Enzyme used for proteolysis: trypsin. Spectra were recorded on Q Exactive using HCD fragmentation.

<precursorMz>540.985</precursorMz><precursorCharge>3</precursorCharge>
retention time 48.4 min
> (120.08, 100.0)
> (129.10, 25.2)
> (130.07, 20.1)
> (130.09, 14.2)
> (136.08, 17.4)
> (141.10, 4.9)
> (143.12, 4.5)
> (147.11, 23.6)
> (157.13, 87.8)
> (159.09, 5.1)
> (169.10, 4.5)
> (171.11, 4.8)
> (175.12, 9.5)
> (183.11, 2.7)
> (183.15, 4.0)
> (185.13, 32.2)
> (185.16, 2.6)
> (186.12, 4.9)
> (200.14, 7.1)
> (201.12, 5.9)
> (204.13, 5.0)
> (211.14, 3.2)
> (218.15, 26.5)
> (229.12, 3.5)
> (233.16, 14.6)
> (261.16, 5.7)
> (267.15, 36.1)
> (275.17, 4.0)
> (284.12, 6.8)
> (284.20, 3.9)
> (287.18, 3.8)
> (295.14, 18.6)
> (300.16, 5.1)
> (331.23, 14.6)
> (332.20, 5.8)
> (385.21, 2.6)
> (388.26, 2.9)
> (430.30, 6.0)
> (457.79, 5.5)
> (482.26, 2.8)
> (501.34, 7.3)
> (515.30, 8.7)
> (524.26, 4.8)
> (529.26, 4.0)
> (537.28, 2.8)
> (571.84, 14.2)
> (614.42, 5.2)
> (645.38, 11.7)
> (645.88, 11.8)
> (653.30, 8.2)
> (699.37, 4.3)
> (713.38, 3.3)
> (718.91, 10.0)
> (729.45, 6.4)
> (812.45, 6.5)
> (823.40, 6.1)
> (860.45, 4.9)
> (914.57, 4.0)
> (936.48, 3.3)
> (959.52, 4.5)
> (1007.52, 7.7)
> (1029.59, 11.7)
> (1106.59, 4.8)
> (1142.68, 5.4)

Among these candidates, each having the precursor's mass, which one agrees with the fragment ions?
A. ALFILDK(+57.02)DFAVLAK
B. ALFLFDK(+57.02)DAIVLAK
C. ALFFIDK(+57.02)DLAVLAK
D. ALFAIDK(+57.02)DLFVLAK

Which one? C, ALFFIDK(+57.02)DLAVLAK. Tally of matched b and y ions: 9 for A, 15 for B, 18 for C and 8 for D.

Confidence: 90%
Marked peaks:
- imm F, 120.08
- y1-H2O, 129.10
- y1-NH3, 130.09
- int AV-CO, 143.12
- y1, 147.11
- a2, 157.13
- int AV, 171.11
- b2, 185.13
- y2-H2O, 200.14
- y2-NH3, 201.12
- y2, 218.15
- int ID, 229.12
- int LF-CO, 233.16
- int LF, 261.16
- int FF-CO, 267.15
- int LAV, 284.20
- int FF, 295.14
- int DLA, 300.16
- y3, 331.23
- b3, 332.20
- y4, 430.30
- y8²⁺, 457.79
- y5, 501.34
- y9²⁺, 515.30
- int IDK(+57.02)D, 529.26
- y10²⁺, 571.84
- y6, 614.42
- y11²⁺, 645.38
- y11²⁺+i, 645.88
- y12²⁺, 718.91
- y7, 729.45
- y8, 914.57
- b8, 1007.52
- y9, 1029.59
- y10, 1142.68